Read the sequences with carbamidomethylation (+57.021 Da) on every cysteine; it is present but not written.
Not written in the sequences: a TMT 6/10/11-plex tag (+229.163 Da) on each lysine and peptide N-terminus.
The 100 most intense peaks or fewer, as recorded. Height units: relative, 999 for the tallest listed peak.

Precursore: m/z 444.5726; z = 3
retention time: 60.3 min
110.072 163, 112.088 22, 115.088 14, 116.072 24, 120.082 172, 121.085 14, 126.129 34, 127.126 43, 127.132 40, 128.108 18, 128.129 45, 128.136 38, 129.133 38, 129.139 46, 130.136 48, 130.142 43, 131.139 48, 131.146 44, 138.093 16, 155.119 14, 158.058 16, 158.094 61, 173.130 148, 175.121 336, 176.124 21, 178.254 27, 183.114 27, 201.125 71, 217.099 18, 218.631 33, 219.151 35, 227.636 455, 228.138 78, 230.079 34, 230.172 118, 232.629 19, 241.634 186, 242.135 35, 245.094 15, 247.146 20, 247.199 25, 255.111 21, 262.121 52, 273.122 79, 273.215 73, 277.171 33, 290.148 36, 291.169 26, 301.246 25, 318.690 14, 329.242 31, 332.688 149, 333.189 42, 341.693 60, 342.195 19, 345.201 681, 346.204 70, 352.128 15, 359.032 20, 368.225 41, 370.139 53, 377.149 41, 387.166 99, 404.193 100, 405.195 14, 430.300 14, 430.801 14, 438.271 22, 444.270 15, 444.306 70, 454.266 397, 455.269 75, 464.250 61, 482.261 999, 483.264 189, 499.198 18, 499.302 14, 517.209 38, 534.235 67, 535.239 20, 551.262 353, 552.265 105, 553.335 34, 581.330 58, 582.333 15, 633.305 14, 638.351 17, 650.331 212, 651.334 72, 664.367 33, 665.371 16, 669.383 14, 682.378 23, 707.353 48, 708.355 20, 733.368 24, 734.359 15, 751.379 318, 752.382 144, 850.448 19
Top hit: DHVTVFNDR
Confidence: confident
Elemental formula: C55[13C]4H91N16[15N]O18; Precursor error: +9.5 ppm; Intensity explained: 83%; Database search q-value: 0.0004; From protein: Molybdopterin oxidoreductase (Dhaf_4573, B8FWS6); Species: Desulfitobacterium hafniense; Observed mass: 1330.696 Da; Residues whose order the peaks leave open: none
Fragment annotation:
* 175.121 = y1 +R
* 290.148 = y2 +D
* 404.193 = y3 +N
* 551.262 = y4 +F
* 650.331 = y5 +V
* 751.379 = y6 +T
* 850.448 = y7 +V
* 345.201 = b1 +D
* 482.261 = b2 +H
* 241.634 = b2^2+
* 581.330 = b3 +V
* 291.169 = b3^2+
* 682.378 = b4 +T
* 341.693 = b4^2+
* 158.094 = y1-17
* 273.122 = y2-17
* 387.166 = y3-17
* 534.235 = y4-17
* 633.305 = y5-17
* 733.368 = y6-18
* 734.359 = y6-17
* 464.250 = b2-18
* 232.629 = b2-18^2+
* 664.367 = b4-18
* 332.688 = b4-18^2+
* 454.266 = a2
* 553.335 = a3
* 173.130 = internal VT-28
* 183.114 = internal VT-18
* 201.125 = internal VT
* 219.151 = internal VF-28
* 230.079 = internal ND
* 247.146 = internal VF
* 262.121 = internal FN
* 377.149 = internal FND
* 110.072 = imm. H
* 112.088 = imm. R-17
* 120.082 = imm. F
* 230.172 = cleaved tag
* 126.129 = tag reporter
* 127.126 = tag reporter
* 127.132 = tag reporter
* 128.129 = tag reporter
* 128.136 = tag reporter
* 129.133 = tag reporter
* 129.139 = tag reporter
* 130.136 = tag reporter
* 130.142 = tag reporter
* 131.139 = tag reporter
* 131.146 = tag reporter
* 121.085 = imm. F isotope
* 176.124 = y1 isotope
* 242.135 = b2^2+ isotope
* 333.189 = b4-18^2+ isotope
* 342.195 = b4^2+ isotope
* 346.204 = b1 isotope
* 405.195 = y3 isotope
* 455.269 = a2 isotope
* 483.264 = b2 isotope
* 535.239 = y4-17 isotope
* 552.265 = y4 isotope
* 582.333 = b3 isotope
* 651.334 = y5 isotope
* 665.371 = b4-18 isotope
* 752.382 = y6 isotope

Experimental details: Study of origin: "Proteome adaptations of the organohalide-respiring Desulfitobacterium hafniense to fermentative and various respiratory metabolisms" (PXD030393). The sample analysed here came from Desulfitobacterium hafniense DCB-2. Experimental condition: strain: DCB-2; material: cells; extract: OFF-Gel peptide fraction; fraction: 04. Digestion protease: trypsin. Precursors were fragmented using HCD; instrument: Orbitrap Fusion Lumos.